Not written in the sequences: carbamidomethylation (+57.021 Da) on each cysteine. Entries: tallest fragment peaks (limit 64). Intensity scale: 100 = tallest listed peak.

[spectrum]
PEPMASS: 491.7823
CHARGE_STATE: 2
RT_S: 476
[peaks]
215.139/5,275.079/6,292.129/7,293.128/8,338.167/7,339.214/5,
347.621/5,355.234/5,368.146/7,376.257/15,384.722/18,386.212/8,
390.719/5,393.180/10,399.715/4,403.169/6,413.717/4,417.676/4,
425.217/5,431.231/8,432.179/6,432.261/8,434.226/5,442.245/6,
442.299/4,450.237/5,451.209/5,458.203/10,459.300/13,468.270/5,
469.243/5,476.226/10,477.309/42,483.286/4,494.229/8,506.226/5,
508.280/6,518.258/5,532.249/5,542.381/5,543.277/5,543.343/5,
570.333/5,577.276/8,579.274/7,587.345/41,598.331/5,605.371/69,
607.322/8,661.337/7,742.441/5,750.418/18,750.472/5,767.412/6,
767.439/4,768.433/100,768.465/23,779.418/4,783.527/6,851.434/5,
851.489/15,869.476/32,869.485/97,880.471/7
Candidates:
1. LTYQTTKK	very high
PTMs: none | Elemental formula: C44H75N11O14 | Theoretical neutral mass: 981.5495 Da | Matched intensity: 48% | Bond coverage: 5 of 7 | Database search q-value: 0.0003 | From protein: Large ribosomal subunit protein eL34y (RPL34B, Q9FE65) | Protein positions: 30-37 | Protein's organism: Arabidopsis thaliana | Neutral mass: 981.550 Da | Residues whose order the peaks leave open: T6-K8
Assignments: b2 at 215.139 | y3 at 376.257 | y6^2 at 384.722 | TYQ internal at 393.180 | y4-18 at 459.300 | y4 at 477.309 | TYQT internal at 494.229 | y5-18 at 587.345 | y5 at 605.371 | b5 at 607.322 | y6-18 at 750.418 | y6 at 768.433 | y7 at 869.476

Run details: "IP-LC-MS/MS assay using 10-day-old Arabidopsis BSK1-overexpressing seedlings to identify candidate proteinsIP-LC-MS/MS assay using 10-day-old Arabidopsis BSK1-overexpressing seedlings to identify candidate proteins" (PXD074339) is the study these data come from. This sample is of Arabidopsis thaliana origin. Proteins were cut into peptides with trypsin. Instrument used: timsTOF Pro. Fragmentation used: CID.